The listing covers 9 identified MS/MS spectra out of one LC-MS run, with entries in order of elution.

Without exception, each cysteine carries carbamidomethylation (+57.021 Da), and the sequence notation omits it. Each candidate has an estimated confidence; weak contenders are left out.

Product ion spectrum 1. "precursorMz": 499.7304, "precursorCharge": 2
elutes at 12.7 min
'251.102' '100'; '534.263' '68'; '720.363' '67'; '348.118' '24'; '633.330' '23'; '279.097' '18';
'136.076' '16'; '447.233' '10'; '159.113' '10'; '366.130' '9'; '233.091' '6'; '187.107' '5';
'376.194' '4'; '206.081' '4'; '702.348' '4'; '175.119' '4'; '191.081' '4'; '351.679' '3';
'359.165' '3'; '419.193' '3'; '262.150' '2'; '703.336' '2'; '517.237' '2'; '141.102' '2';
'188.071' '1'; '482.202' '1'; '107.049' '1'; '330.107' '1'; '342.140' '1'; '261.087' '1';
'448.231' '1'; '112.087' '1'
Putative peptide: DYSVSANSR (prob. 99%)
Calculated monoisotopic mass: 997.4465 Da
Precursor neutral mass: 997.446 Da
Assigned peaks: 251.102 -> a2, 534.263 -> y5, 720.363 -> y7, 348.118 -> b3-H2O, 633.330 -> y6, 279.097 -> b2, 136.076 -> immonium Y, 447.233 -> y4, 159.113 -> SV-CO internal, 366.130 -> b3, 187.107 -> SV internal, 376.194 -> y3, 702.348 -> y7-H2O, 175.119 -> y1, 351.679 -> y7-H2O²⁺, 359.165 -> y3-NH3, 262.150 -> y2, 703.336 -> y7-NH3, 517.237 -> y5-NH3, 261.087 -> b2-H2O, 112.087 -> immonium R-NH3

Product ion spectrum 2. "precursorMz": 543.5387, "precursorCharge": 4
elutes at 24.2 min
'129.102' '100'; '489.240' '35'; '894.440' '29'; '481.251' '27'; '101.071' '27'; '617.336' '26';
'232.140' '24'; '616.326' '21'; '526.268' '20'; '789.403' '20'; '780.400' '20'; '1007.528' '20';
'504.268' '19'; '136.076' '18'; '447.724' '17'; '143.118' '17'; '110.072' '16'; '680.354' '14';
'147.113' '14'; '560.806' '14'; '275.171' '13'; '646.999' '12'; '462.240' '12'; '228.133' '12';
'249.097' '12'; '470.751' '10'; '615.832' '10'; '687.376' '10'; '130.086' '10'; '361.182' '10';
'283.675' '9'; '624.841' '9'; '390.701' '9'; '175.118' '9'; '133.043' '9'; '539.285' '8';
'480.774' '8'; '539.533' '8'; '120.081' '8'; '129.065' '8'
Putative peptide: SKQHLGGSQQLLNYKQEGR (prob. 98%)
Calculated monoisotopic mass: 2170.1243 Da
Precursor neutral mass: 2170.126 Da
Assigned peaks: 489.240 -> y4, 894.440 -> y7, 481.251 -> b4, 101.071 -> immonium Q, 617.336 -> y5, 232.140 -> y2, 616.326 -> y10-NH3²⁺, 526.268 -> b10²⁺, 789.403 -> y14²⁺, 780.400 -> y6, 1007.528 -> y8, 504.268 -> y8²⁺, 136.076 -> immonium Y, 447.724 -> y7²⁺, 110.072 -> immonium H, 680.354 -> y11-NH3²⁺, 560.806 -> y9²⁺, 462.240 -> b9²⁺, 228.133 -> LN internal, 615.832 -> y10-H2O²⁺, 361.182 -> y3, 624.841 -> y10²⁺, 390.701 -> y6²⁺, 175.118 -> y1, 539.285 -> parent-NH3⁴⁺, 539.533 -> parent-NH3⁴⁺+i

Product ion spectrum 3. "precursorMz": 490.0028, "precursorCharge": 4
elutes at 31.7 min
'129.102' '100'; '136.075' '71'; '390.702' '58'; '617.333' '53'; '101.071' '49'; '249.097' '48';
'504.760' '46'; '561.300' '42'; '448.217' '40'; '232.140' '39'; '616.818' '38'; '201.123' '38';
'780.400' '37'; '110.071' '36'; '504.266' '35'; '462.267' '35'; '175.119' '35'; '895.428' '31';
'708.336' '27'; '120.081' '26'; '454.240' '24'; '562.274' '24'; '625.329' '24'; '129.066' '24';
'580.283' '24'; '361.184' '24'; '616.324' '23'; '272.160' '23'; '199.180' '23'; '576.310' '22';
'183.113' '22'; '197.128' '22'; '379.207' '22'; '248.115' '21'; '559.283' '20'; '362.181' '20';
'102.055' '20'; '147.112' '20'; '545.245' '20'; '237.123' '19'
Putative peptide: QHLGGSQQLLN[Deamidated]YKQEGR (prob. 99%)
Calculated monoisotopic mass: 1955.9813 Da
Precursor neutral mass: 1955.982 Da
Assigned peaks: 136.075 -> immonium Y, 390.702 -> y6²⁺, 617.333 -> y5, 101.071 -> a1, 249.097 -> b2-NH3, 504.760 -> y8²⁺, 561.300 -> y9²⁺, 448.217 -> y7²⁺, 232.140 -> y2, 616.818 -> y10-NH3²⁺, 780.400 -> y6, 110.071 -> immonium H, 175.119 -> y1, 895.428 -> y7, 708.336 -> b7, 562.274 -> b6-H2O, 625.329 -> y10²⁺, 580.283 -> b6, 361.184 -> y3, 616.324 -> y10-H2O²⁺, 379.207 -> b3, 248.115 -> b2-H2O, 362.181 -> b3-NH3, 102.055 -> immonium E

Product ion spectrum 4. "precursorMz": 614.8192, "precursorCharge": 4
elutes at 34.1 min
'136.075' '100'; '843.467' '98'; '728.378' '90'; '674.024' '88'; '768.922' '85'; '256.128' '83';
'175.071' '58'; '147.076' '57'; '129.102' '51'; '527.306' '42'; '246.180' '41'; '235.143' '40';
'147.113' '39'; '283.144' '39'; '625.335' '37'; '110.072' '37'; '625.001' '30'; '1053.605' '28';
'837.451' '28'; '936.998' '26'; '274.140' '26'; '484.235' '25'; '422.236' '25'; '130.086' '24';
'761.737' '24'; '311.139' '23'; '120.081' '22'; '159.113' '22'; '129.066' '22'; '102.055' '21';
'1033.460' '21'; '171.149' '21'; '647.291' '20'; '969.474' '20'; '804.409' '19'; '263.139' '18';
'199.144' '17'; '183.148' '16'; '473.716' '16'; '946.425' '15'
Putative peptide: SSVYFAQHPEKEPLPSRQEVK (prob. 99%)
Calculated monoisotopic mass: 2455.2496 Da
Precursor neutral mass: 2455.248 Da
Assigned peaks: 136.075 -> immonium Y, 843.467 -> y7, 728.378 -> y18³⁺, 674.024 -> y17³⁺, 768.922 -> y13²⁺, 256.128 -> b3-H2O, 175.071 -> b2, 147.076 -> a2, 129.102 -> y1-H2O, 527.306 -> y9²⁺, 246.180 -> y2, 235.143 -> VY-CO internal, 147.113 -> y1, 283.144 -> YF-CO internal, 625.335 -> y16³⁺+i, 110.072 -> immonium H, 625.001 -> y16³⁺, 1053.605 -> y9, 837.451 -> y14²⁺, 936.998 -> y16²⁺, 274.140 -> b3, 422.236 -> y7²⁺, 130.086 -> y1-NH3, 311.139 -> YF internal, 120.081 -> immonium F, 102.055 -> immonium E, 263.139 -> VY internal

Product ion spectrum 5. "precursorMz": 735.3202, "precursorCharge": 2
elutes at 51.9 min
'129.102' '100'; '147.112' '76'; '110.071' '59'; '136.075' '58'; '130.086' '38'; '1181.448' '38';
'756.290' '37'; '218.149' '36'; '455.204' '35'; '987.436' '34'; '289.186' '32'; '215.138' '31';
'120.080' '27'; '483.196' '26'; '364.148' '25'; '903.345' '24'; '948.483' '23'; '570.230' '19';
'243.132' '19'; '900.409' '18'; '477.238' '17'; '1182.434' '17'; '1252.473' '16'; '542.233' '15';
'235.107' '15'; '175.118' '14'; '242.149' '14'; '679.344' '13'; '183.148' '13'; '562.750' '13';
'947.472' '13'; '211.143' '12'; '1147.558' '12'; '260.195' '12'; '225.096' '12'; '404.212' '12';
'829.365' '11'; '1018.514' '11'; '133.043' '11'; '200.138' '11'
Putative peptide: [Gln->pyro-Glu]-QFSHSADFYDAAK (prob. 99%)
Calculated monoisotopic mass: 1468.6259 Da
Precursor neutral mass: 1468.626 Da
Assigned peaks: 129.102 -> y1-H2O, 147.112 -> y1, 110.071 -> immonium H, 136.075 -> immonium Y, 130.086 -> y1-NH3, 1181.448 -> b10, 756.290 -> b7, 218.149 -> y2, 455.204 -> a4, 987.436 -> y9, 289.186 -> y3, 120.080 -> immonium F, 483.196 -> b4, 570.230 -> b5, 900.409 -> y8, 1252.473 -> b11, 542.233 -> a5, 235.107 -> FS internal, 562.750 -> y10²⁺, 225.096 -> SH internal, 404.212 -> y4, 829.365 -> y7, 200.138 -> y2-H2O

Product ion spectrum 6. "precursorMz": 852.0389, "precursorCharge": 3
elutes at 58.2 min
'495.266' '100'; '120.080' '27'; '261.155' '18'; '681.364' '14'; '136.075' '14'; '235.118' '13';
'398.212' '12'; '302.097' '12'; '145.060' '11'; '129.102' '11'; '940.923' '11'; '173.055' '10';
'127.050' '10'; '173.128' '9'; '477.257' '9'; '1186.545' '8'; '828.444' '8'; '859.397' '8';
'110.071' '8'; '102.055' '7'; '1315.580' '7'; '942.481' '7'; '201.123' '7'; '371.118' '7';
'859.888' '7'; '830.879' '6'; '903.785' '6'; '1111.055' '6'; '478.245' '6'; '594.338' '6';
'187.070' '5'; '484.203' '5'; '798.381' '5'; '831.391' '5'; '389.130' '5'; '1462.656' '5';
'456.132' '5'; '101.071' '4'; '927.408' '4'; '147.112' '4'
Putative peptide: GDN[Deamidated]GESIYGPTFEDENFSVPHNK (prob. 99%)
Calculated monoisotopic mass: 2553.0932 Da
Precursor neutral mass: 2553.095 Da
Assigned peaks: 495.266 -> y4, 120.080 -> immonium F, 261.155 -> y2, 681.364 -> y6, 136.075 -> immonium Y, 235.118 -> PH internal, 398.212 -> y3, 302.097 -> N[Deamidated]GE internal, 145.060 -> a2, 129.102 -> y1-H2O, 940.923 -> y16²⁺, 173.055 -> b2, 173.128 -> SI-CO internal, 477.257 -> y4-H2O, 1186.545 -> y10, 828.444 -> y7, 859.397 -> y15²⁺, 110.071 -> immonium H, 102.055 -> immonium E, 1315.580 -> y11, 942.481 -> y8, 201.123 -> SI internal, 830.879 -> y14²⁺, 478.245 -> y4-NH3, 594.338 -> y5, 187.070 -> GE internal, 389.130 -> N[Deamidated]GES internal, 1462.656 -> y12, 456.132 -> b5-H2O, 147.112 -> y1

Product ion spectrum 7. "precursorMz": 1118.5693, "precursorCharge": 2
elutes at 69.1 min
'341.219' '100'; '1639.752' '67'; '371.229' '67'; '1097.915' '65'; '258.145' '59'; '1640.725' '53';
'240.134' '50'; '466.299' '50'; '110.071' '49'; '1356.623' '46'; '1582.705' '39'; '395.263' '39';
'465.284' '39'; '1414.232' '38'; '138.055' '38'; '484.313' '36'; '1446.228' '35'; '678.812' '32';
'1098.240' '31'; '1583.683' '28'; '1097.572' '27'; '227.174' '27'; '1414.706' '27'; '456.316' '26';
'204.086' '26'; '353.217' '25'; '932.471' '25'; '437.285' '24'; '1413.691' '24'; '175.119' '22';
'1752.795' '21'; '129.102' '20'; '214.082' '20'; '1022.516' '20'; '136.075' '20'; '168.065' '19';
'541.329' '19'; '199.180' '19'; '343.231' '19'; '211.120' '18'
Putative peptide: ASVLLLGPEPGMAWDETQPPK (prob. 90%)
Calculated monoisotopic mass: 2235.1246 Da
Precursor neutral mass: 2235.124 Da
Assigned peaks: 341.219 -> y3, 1639.752 -> y15, 371.229 -> b4, 258.145 -> b3, 240.134 -> b3-H2O, 466.299 -> b5-H2O, 1356.623 -> y12, 484.313 -> b5, 678.812 -> y12²⁺, 227.174 -> LL internal, 456.316 -> a5, 353.217 -> b4-H2O, 129.102 -> y1-H2O, 199.180 -> LL-CO internal, 343.231 -> a4

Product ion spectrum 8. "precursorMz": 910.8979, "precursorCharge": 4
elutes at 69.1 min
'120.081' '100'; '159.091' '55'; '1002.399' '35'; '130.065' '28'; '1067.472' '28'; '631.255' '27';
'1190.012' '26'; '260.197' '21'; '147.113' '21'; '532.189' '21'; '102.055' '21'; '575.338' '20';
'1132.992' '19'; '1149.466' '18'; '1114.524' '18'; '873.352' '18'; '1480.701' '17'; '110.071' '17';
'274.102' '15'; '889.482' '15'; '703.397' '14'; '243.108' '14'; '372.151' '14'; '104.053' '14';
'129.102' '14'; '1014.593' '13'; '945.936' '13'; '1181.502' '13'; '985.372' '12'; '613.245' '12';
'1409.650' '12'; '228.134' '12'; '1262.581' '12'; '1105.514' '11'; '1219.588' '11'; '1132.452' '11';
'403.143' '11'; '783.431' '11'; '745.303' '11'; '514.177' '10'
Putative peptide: TGDEEVNQEFINMNESDAHAFDEEWQSEVLK (prob. 99%)
Calculated monoisotopic mass: 3639.5584 Da
Precursor neutral mass: 3639.562 Da
Assigned peaks: 120.081 -> immonium F, 159.091 -> immonium W, 1002.399 -> b9, 1067.472 -> y18²⁺, 631.255 -> b6, 1190.012 -> b21²⁺, 260.197 -> y2, 147.113 -> y1, 532.189 -> b5, 102.055 -> immonium E, 575.338 -> y5, 1132.992 -> y19²⁺, 1149.466 -> b10, 873.352 -> b8, 1480.701 -> y12, 110.071 -> immonium H, 274.102 -> b3, 889.482 -> y7, 703.397 -> y6, 243.108 -> NQ internal, 372.151 -> NQE internal, 104.053 -> immonium M, 129.102 -> y1-H2O, 945.936 -> y16²⁺, 985.372 -> b9-NH3, 613.245 -> b6-H2O, 1409.650 -> y11, 228.134 -> IN internal, 1262.581 -> y10, 1132.452 -> b10-NH3, 403.143 -> b4, 745.303 -> b7, 514.177 -> b5-H2O

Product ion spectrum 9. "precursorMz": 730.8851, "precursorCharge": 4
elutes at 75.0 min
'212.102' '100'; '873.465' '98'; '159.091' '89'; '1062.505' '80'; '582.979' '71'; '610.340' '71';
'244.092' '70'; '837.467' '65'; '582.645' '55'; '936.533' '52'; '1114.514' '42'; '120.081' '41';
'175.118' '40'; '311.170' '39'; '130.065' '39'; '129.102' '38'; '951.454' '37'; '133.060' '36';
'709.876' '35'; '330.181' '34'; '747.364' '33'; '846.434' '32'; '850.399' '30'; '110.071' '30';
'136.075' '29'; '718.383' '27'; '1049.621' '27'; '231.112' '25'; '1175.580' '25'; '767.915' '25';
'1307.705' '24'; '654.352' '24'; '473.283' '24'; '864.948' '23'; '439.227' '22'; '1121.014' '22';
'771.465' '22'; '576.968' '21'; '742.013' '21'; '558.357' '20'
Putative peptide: DQFN[Deamidated]KLVTDLPNVQEEIVNIHNALR (prob. 98%)
Calculated monoisotopic mass: 2919.5090 Da
Precursor neutral mass: 2919.511 Da
Assigned peaks: 212.102 -> PN internal, 873.465 -> y15²⁺, 1062.505 -> b9, 582.979 -> y15³⁺+i, 610.340 -> y5, 244.092 -> b2, 837.467 -> y7, 582.645 -> y15³⁺, 936.533 -> y8, 120.081 -> immonium F, 175.118 -> y1, 311.170 -> PNV internal, 709.876 -> y12-NH3²⁺, 747.364 -> b6, 846.434 -> b7, 110.071 -> immonium H, 718.383 -> y12²⁺, 1049.621 -> y9, 1175.580 -> b10, 767.915 -> y13²⁺, 1307.705 -> y11, 654.352 -> y11²⁺, 473.283 -> y4, 864.948 -> y15-NH3²⁺, 439.227 -> PNVQ internal

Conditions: Sampled organism(s): Homo sapiens. Sample conditions: material: ejaculated spermatozoa. The proteins had been digested by trypsin. Fragmentation = HCD.